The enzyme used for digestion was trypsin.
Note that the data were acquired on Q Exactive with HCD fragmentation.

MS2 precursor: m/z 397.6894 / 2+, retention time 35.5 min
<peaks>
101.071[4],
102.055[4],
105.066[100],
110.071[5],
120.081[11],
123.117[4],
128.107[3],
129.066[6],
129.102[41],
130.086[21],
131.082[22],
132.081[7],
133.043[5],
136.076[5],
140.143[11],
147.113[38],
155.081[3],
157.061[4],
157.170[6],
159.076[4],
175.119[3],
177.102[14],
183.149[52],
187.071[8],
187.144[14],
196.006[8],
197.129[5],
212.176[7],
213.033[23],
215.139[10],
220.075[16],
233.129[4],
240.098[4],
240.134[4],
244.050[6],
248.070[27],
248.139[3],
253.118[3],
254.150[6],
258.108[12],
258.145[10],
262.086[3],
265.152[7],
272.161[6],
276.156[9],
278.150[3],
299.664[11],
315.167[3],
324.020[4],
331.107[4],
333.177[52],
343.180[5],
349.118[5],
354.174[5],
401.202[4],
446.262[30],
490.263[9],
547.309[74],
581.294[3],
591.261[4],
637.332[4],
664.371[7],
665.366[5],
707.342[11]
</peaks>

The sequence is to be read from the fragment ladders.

The precursor at m/z 397.6894 with charge 2+ has a neutral mass of 793.364 Da.

y fragments, read from the C-terminus, starting with one water and one proton (19.018):
y1 147.113: +128.095 = K
y2 276.156: +129.043 = E
y3 333.177: +57.021 = G
y4 446.262: +113.085 = L/I
y5 547.309: +101.047 = T
y6 707.342: +160.033 = C(+57.02)
The last y ion falls 87.03 short of MH+, which corresponds to S

b-ion series, N-terminus onward, starting at 1.007 (a proton):
b2 248.070: +247.063 = a gap consistent with C(+57.02) + S
b3 349.118: +101.048 = T

Record: peptide SC(cam)TLGEK, matched; mass 793.364 Da, calculated. Telling L from I takes more than these masses.

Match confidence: very high
Ion assignments: 147.11 y1+ +K, 276.16 y2+ +E, 333.18 y3+ +G, 446.26 y4+ +L, 547.31 y5+ +T, 707.34 y6+ +C(cam), 354.17 y6++, 248.07 b2+ +SC(cam), 349.12 b3+ +T, 129.10 y1-H2O+, 130.09 y1-NH3+, 258.15 y2-H2O+, 315.17 y3-H2O+, 265.15 y5-H2O++, 331.11 b3-H2O+, 220.08 a2+, 254.15 TLG-H2O internal, 272.16 TLG internal, 401.20 TLGE internal, 102.06 immonium E, 133.04 immonium C(cam)